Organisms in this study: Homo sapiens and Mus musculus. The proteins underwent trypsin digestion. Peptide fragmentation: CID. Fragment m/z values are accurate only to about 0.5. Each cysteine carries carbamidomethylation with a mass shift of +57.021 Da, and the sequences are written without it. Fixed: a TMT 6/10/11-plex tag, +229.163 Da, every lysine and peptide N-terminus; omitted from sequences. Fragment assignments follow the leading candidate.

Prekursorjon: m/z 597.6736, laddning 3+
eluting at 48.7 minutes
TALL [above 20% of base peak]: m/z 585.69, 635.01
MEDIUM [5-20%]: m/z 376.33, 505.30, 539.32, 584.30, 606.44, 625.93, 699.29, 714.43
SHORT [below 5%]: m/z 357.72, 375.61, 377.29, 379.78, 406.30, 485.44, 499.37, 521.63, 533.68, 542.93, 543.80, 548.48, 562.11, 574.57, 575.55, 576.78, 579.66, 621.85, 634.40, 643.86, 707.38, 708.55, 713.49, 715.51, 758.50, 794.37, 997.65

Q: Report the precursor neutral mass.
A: The m/z less the proton mass (1.00728), all multiplied by 3, is 1789.999 Da.

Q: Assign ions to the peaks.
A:
m/z 376.33: y1 +K
m/z 505.30: y2 +E
m/z 606.44: y3 +T
m/z 707.38: y4 +T
m/z 539.32: y7++ +PWS
m/z 714.43: b5
m/z 406.30: b6++ +P
m/z 499.37: b7++ +W
m/z 542.93: b8++ +S
m/z 584.30: b9-H2O++
m/z 635.01: b10-H2O++
m/z 699.29: b11-H2O++
m/z 377.29: y1 isotope
m/z 715.51: b5 isotope

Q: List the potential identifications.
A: LATQAPWSTTEK [99%]

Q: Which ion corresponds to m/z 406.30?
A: The m/z 406.30 peak is b6++, meaning the first 6 residues (LATQAP), charge 2+.

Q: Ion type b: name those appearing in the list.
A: b5, b6, b7 and b8.

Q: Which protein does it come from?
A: Intersectin-1 (Itsn1, Q9Z0R4, Mus musculus), residues 716 to 727 (shared; other genes: 1).

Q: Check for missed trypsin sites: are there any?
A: Count: 0.